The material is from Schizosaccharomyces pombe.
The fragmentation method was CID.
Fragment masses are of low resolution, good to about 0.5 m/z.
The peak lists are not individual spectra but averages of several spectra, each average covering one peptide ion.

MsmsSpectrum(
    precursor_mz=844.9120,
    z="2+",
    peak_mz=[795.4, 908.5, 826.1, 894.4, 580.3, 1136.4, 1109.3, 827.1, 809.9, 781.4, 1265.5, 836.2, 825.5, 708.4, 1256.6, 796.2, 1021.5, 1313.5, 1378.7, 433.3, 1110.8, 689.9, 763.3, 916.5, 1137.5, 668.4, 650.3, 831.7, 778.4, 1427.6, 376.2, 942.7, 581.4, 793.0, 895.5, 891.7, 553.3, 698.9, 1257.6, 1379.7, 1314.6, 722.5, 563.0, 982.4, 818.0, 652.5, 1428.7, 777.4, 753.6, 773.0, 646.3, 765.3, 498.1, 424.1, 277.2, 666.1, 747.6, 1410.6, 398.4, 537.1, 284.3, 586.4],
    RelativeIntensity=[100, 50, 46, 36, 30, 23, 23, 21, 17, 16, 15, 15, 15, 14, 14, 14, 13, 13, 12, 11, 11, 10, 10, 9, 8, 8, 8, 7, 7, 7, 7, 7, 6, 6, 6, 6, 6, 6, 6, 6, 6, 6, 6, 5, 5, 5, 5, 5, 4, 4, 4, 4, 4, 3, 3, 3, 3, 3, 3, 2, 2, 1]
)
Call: FYLEDILSQFGNDK
Match confidence: 99%
Mods: none
Formula: C78H113N17O25
Theoretical neutral mass: 1687.8094 Da
Backbone bonds with an ion: 11 of 13
Protein: Uncharacterized helicase C15C4.05 (SPBC15C4.05, O60114)
Peak annotations: y7 795.4, y8 908.5, b7 894.4, y5 580.3, y10 1136.4, b9 1109.3, b6 781.4, y11 1265.5, precursor-18^2 836.2, y6 708.4, b10 1256.6, y9 1021.5, b11 1313.5, y12 1378.7, y4 433.3, y12^2 689.9, b6-18 763.3, y10+i 1137.5, b5 668.4, b5-18 650.3, y7-17 778.4, b12 1427.6, y3 376.2, y5+i 581.4, b7+i 895.5, b4 553.3, b10+i 1257.6, y12+i 1379.7, b11+i 1314.6, b12+i 1428.7, y7-18 777.4, b3 424.1, b12-17 1410.6, y7^2 398.4